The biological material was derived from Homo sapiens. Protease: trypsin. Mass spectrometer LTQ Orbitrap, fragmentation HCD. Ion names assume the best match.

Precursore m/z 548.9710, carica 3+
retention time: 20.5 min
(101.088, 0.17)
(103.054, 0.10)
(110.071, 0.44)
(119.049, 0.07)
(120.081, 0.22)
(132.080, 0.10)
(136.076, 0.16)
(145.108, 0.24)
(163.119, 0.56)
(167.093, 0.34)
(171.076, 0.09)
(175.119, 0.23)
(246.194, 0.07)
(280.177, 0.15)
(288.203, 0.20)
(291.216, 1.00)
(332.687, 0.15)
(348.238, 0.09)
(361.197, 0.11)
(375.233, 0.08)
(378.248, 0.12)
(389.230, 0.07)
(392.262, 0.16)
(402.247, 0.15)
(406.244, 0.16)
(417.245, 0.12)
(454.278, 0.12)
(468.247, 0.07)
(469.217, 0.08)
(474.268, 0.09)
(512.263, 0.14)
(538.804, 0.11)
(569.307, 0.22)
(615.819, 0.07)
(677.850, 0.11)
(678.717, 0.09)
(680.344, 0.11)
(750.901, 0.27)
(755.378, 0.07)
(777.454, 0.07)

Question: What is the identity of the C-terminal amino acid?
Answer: K, that is, lysine.

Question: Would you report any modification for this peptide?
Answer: Modified: yes (an iTRAQ 4-plex tag on the N-terminus, carbamidomethylation on E7 and an iTRAQ 4-plex tag on K10).

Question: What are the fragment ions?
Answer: 110.071: imm(H), 136.076: imm(Y), 145.108: cleaved tag, 291.216: y1, 332.687: b4²⁺, 389.230: b5²⁺, 406.244: y2, 538.804: b7²⁺, 569.307: y3, 677.850: b9²⁺, 755.378: y4, 777.454: b5

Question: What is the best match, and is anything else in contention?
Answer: [iTRAQ4plex]-HRPELIE[Carbamidomethyl]YDK[iTRAQ4plex]
Confidence in the match: 90%
Competing matches: none found